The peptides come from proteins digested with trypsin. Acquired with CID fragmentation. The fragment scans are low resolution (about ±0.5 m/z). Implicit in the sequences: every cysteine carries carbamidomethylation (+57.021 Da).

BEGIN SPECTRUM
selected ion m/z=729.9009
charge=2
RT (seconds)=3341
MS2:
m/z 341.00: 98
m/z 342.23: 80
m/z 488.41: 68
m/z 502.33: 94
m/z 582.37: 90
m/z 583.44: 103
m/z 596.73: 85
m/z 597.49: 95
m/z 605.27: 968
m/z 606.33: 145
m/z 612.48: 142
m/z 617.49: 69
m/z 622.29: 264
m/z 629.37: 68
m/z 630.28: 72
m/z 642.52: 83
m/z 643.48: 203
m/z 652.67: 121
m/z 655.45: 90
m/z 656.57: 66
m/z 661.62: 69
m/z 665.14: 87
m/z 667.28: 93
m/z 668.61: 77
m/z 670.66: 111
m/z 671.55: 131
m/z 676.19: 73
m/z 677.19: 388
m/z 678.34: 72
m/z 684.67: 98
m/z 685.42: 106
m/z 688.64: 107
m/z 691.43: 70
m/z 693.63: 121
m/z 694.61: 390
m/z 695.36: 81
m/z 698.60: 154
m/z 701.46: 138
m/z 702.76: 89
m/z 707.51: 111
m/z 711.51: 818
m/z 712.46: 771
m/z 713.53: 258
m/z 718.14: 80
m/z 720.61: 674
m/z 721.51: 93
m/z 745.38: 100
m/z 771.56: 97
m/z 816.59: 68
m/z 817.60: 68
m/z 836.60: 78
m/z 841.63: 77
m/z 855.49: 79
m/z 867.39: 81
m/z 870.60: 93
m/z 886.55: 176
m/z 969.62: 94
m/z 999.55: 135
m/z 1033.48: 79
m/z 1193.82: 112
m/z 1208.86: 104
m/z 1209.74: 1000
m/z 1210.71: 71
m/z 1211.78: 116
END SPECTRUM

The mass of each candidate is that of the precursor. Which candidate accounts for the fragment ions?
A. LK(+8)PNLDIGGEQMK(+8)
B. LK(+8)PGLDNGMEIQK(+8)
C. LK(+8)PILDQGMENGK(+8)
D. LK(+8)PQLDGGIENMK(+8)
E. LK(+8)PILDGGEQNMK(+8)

Pick C, LK(+8)PILDQGMENGK(+8). Per candidate, the matched b and y ions number 3 for A, 5 for B, 10 for C, 5 for D and 8 for E.

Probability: 99%
Labelled peaks:
y11++ 605.27
y6+ 643.48
b6-H2O+ 670.66
b6-NH3+ 671.55
b6+ 688.64
p-H2O++ 720.61
y7+ 771.56
b7+ 816.59
y8+ 886.55
y9+ 999.55
y11+ 1209.74
y11+ iso1 1210.71